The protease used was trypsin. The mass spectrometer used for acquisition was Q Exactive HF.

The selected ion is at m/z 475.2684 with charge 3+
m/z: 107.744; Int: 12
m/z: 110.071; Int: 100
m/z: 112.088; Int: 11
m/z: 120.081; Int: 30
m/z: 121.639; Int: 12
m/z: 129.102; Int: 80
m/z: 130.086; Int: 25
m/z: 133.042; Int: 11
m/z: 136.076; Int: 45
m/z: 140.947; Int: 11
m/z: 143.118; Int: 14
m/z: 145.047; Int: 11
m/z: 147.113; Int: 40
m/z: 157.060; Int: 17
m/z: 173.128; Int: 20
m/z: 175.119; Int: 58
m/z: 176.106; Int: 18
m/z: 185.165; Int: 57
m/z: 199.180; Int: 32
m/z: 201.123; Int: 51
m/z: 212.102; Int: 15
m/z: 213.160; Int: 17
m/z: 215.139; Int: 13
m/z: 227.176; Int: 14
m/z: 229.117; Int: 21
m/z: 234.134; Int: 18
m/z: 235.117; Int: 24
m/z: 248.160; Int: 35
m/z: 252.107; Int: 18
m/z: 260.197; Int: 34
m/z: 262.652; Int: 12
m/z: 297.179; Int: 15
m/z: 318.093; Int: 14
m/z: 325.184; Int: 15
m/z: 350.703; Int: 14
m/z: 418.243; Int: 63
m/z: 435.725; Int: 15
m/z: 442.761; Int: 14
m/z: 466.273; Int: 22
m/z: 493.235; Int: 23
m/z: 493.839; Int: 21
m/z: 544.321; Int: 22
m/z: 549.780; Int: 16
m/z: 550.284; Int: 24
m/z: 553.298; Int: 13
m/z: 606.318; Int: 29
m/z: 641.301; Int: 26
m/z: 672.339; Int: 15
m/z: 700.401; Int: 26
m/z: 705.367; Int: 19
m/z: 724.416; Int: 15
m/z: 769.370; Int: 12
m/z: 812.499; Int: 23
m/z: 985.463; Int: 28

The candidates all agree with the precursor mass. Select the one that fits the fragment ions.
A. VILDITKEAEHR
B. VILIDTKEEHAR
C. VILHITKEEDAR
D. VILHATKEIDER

Pick B, VILIDTKEEHAR. The counts of b and y ions that match are 6 for A, 8 for B, 4 for C and 4 for D.

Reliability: very high, 99%
Ions assigned: y1 (175.12) | y5 (641.30) | y7(2+) (435.73) | y8 (985.46) | y8(2+) (493.24) | y9(2+) (549.78) | y10(2+) (606.32) | b2 (213.16) | a2 (185.17) | H immonium (110.07) | R-NH3 immonium (112.09)